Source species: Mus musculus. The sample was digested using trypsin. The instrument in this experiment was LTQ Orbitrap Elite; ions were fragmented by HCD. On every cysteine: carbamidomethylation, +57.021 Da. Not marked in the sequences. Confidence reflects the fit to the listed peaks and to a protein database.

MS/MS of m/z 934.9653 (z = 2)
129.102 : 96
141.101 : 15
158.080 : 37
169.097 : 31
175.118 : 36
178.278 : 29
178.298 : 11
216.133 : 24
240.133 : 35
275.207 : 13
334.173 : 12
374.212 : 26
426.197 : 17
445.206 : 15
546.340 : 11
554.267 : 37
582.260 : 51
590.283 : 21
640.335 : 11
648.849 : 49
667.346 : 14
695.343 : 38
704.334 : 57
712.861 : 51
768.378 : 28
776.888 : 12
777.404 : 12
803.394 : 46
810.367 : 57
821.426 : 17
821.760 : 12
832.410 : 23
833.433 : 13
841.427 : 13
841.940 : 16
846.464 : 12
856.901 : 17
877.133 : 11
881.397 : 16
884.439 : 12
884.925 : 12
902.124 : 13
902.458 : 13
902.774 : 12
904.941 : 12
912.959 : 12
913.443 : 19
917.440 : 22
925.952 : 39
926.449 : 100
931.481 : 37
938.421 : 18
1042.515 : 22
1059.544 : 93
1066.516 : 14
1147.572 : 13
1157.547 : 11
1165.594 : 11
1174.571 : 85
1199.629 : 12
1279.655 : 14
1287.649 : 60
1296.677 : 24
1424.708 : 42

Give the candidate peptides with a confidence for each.
TSQQHLDQKVNSEAQR
Est. probability: 0.99

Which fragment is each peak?
926.449  parent-NH3^2+
1059.544  y9
1174.571  y10
1287.649  y11
810.367  b7
704.334  y6
712.861  y12^2+
582.260  b5
803.394  y7
1424.708  y12
925.952  parent-H2O^2+
695.343  b6
931.481  y8
554.267  a5
175.118  y1
768.378  y13-NH3^2+
374.212  y3
832.410  y14-NH3^2+
1042.515  y9-NH3
590.283  y5
938.421  b8
445.206  b4
667.346  a6
1279.655  b11
1066.516  b9
1147.572  b10-H2O
776.888  y13^2+
884.439  y15^2+
1165.594  b10
1157.547  y10-NH3

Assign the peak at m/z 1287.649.
Peak m/z 1287.649 -> y11: the last 11 residues (LDQKVNSEAQR), charge 1+.

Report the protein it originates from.
Coiled-coil domain-containing protein 13 (Ccdc13, D3YV10), residues 410 to 425.